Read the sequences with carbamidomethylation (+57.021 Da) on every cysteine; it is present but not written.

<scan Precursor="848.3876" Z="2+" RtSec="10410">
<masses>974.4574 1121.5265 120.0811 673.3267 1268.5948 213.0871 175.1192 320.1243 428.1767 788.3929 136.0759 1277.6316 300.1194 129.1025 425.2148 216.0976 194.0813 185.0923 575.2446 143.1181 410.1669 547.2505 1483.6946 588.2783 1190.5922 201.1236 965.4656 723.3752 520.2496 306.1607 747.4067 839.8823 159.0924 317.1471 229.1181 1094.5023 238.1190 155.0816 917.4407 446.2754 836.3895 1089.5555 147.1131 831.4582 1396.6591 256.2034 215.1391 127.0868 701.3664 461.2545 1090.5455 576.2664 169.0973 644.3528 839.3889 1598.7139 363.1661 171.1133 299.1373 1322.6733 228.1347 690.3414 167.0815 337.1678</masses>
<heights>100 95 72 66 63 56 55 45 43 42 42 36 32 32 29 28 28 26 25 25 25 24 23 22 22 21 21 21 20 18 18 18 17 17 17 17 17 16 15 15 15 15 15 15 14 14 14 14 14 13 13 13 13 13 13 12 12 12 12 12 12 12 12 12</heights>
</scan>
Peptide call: PDSQFFGESLYSYR
Assignment confidence: confident
Not ruled out: none in contention
PTMs: none | Share of listed intensity explained: 55% | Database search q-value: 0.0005 | Precursor neutral mass: 1694.761 Da | Order not fixed by the main ion series: S12-Y13
Assigned peaks: 974.46 y8, 1121.53 y9, 120.08 imm(F), 1268.59 y10, 213.09 b2, 175.12 y1, 428.18 b4, 788.39 y6, 136.08 imm(Y), 300.12 b3, 425.21 y3, 216.10 internal SQ, 185.09 a2, 575.24 b5, 410.17 b4-H2O, 547.25 a5, 1483.69 y12, 588.28 y4, 201.12 internal SL, 917.44 y7, 1396.66 y11, 701.37 y5, 839.39 precursor-H2O++, 1598.71 y13, 363.17 internal SQF

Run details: Conditions of this sample: organism: Synechococcus; treatment: cyanophage infection. For digestion, trypsin was used. The mass spectrometer used was Q Exactive, with HCD as the fragmentation method.